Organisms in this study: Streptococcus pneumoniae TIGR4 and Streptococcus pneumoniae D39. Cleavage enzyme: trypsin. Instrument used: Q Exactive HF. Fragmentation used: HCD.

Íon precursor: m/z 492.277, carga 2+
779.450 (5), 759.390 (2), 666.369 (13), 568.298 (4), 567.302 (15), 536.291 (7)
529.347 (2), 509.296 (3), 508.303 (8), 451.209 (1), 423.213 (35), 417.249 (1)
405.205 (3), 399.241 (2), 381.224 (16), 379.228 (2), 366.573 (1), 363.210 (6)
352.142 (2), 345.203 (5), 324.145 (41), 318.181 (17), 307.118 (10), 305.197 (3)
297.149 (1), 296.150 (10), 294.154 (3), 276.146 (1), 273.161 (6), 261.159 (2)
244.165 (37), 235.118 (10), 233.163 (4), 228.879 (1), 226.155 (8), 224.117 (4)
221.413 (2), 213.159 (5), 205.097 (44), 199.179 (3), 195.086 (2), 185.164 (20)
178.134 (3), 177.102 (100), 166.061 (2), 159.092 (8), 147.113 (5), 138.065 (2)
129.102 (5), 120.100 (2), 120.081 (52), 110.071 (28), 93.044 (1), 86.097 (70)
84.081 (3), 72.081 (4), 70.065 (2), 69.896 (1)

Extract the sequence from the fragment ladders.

The uncharged mass of the precursor at m/z 492.277 (2+) is 982.539 Da.

y series, read from the C-terminus, starting from water plus a proton (19.018):
y1 147.113: +128.095 = K
y2 244.165: +97.052 = P
y3 381.224: +137.059 = H
y4 567.302: +186.078 = W
y5 666.369: +99.067 = V
y6 779.450: +113.081 = L/I
Subtract the last y ion from the whole peptide (MH+): 204.10 = a gap that fits F + G (order open)

b series (read from the N-terminus; start 1.007, a proton):
b2 205.097: +204.090 = a gap that fits F + G (order open)
b3 318.181: +113.084 = L/I
b4 417.249: +99.068 = V

So far the sequence reads <gap 204.090>LVWHPK, with masses in place of the unread parts. L is written for L/I.

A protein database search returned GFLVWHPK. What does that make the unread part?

GF weighs 204.090, for the gap of 204.090.
Whole peptide: calculated 982.539 Da, measured 982.539.

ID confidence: secure, 99%
Peak identities: a2 at 177.102; immonium L/I at 86.097; immonium F at 120.081; b2 at 205.097; int WH at 324.145; y2 at 244.165; int VWH at 423.213; immonium H at 110.071; int LV-CO at 185.164; b3 at 318.181; y3 at 381.224; y4 at 567.302; y5 at 666.369; int HP at 235.118; int WH-CO at 296.150; y2-H2O at 226.155; immonium W at 159.092; y6 at 779.450; int LV at 213.159; y1-H2O at 129.102; y1 at 147.113; immonium V at 72.081; int FL-CO at 233.163; immonium K-NH3 at 84.081; int FL at 261.159; b4-H2O at 399.241; immonium P at 70.065; b4 at 417.249